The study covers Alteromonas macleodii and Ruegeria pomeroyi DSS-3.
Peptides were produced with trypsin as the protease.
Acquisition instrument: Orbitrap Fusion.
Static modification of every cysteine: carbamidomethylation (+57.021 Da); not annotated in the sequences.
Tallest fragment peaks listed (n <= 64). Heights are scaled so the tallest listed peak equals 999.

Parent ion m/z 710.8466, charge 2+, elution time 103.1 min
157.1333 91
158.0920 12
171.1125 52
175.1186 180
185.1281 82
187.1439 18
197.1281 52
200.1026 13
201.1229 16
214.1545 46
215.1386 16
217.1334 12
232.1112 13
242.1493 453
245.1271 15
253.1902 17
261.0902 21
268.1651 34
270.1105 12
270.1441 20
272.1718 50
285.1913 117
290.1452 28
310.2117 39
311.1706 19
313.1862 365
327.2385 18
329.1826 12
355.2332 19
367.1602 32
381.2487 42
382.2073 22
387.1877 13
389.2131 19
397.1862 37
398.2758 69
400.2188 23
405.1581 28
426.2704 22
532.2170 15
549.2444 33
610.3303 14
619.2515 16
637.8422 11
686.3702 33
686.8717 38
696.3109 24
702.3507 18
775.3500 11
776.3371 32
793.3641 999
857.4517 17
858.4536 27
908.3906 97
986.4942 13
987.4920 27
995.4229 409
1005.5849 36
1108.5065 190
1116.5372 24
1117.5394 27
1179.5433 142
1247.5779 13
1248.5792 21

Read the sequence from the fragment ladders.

The uncharged mass of the precursor at m/z 710.8466 (2+) is 1419.679 Da.

y ladder as read from the C-terminus, with water plus a proton (19.018) as the base:
y1 175.1186: +156.1008 = R
y2 290.1452: +115.0266 = D
y3 389.2131: +99.0679 = V
y4 549.2444: +160.0313 = C(+57.02)
y5 696.3109: +147.0665 = F
y6 793.3641: +97.0532 = P
y7 908.3906: +115.0265 = D
y8 995.4229: +87.0323 = S
y9 1108.5065: +113.0836 = L/I
y10 1179.5433: +71.0368 = A
The last y ion falls 241.14 short of MH+, which corresponds to a gap that fits L/I + Q (order open)

Take a proton (1.007) as the start and read the b series from the N-terminus:
b ion 242.1493: +241.1420 = a gap that fits L/I + Q (order open)
b ion 313.1862: +71.0369 = A
b ion 426.2704: +113.0842 = L/I

Partial sequence: <241.1420>ALSDPFCVDR. Each L may be isoleucine.

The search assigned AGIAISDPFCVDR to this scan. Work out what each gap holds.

AGI weighs 241.143, for the gap of 241.1420.
Its calculated mass is 1419.682 Da, and the precursor gives 1419.679.

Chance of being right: 0.99
Ion assignments: y6 793.3641 | b3 242.1493 | y8 995.4229 | b4 313.1862 | y9 1108.5065 | y1 175.1186 | y10 1179.5433 | a4 285.1913 | y7 908.3906 | int IA-CO 157.1333 | int IA 185.1281 | a5 398.2758 | int GI 171.1125 | a3 214.1545 | y6^2+ 397.1862 | y4 549.2444 | y6-NH3 776.3371 | y2 290.1452 | int PFC 405.1581 | y5 696.3109 | b5 426.2704 | y3 389.2131 | int GIAI 355.2332 | int IS 201.1229 | int PFCVD 619.2515 | int PF 245.1271 | y4-NH3 532.2170 | int AISD 387.1877 | int PF-CO 217.1334 | y1-NH3 158.0920 | y6-H2O 775.3500